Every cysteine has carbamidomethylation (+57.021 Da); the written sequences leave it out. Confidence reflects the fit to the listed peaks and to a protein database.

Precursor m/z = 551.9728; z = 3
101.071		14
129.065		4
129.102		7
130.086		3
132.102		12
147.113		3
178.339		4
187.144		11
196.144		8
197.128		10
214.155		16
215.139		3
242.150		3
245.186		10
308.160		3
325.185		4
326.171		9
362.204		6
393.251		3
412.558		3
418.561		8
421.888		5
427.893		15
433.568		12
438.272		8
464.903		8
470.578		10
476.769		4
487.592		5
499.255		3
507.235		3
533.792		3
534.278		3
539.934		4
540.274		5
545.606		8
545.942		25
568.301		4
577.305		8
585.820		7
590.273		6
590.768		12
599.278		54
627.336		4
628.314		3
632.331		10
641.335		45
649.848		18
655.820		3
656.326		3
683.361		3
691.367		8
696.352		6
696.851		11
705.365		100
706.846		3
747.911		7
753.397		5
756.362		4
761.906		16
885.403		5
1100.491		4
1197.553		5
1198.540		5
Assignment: TTKSQRHLGGSQQLL (prob. 0.90)
Modifications: none | Chemical formula: C69H120N24O23 | Precursor error: +0.5 ppm | Explained intensity: 39% | Cleavages seen: 6 of 14 | Source protein: Semenogelin-1 (SEMG1, P04279) | Neutral mass: 1652.897 Da | Order not shown by the fragments: T1-L8
Fragment annotation: 101.071 (immonium Q), 132.102 (y(1)), 245.186 (y(2)), 476.769 (b(8) 2+), 533.792 (b(10) 2+), 568.301 (b(11)-H2O 2+), 577.305 (b(11) 2+), 632.331 (b(12)-H2O 2+), 641.335 (b(12) 2+), 696.851 (b(13)-NH3 2+), 705.365 (b(13) 2+), 753.397 (b(14)-NH3 2+), 761.906 (b(14) 2+)

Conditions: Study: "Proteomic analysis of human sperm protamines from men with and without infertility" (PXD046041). The analysed material came from Homo sapiens. The digesting enzyme was chymotrypsin. Acquisition was done on Orbitrap Fusion Lumos.